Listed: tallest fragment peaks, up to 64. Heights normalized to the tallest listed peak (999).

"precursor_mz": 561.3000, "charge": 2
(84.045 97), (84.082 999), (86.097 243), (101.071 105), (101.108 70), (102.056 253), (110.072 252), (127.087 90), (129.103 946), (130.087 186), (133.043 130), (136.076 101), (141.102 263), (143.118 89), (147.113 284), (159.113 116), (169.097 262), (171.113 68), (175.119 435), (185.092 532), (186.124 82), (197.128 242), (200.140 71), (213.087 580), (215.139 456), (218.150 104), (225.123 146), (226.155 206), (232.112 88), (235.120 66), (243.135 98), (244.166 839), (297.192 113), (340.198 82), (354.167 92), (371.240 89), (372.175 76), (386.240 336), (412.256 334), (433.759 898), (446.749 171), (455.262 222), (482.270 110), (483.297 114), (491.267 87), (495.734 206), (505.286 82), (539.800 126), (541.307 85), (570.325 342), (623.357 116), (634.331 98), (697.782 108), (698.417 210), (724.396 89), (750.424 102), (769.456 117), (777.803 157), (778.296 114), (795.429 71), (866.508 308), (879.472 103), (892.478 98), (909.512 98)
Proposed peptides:
1) (carb)-PDPAKSAPAPK [0.99]
Molecular formula: C49H80N14O16; Theoretical neutral mass: 1120.5877 Da; Share of listed intensity explained: 46%; Observed mass: 1120.585 Da; Order not fixed by the main ion series: P8-A9
Fragment matches: 84.082 K-NH3 immonium; 129.103 y_1-H2O; 433.759 y_9++; 244.166 y_2; 570.325 y_6; 412.256 y_4; 866.508 y_9; 147.113 y_1; 455.262 int PAKSA; 698.417 y_7; 226.155 y_2-H2O; 130.087 y_1-NH3; 769.456 y_8; 483.297 y_5; 297.192 y_3-H2O; 482.270 y_10-H2O++; 491.267 y_10++; 101.108 K immonium

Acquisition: Organism(s): Homo sapiens. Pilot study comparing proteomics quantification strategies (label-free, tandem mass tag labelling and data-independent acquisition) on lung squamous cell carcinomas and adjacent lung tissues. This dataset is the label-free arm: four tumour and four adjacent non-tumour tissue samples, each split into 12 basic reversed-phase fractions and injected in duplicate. Sample conditions: material: lung tissue; clinical group: lung squamous cell carcinoma tumor; method: label-free LC-MS/MS, Q Exactive, basic reversed-phase fractionation; fraction: bRPLC fraction 11. Protease for the digest: trypsin. The spectra were recorded with HCD fragmentation.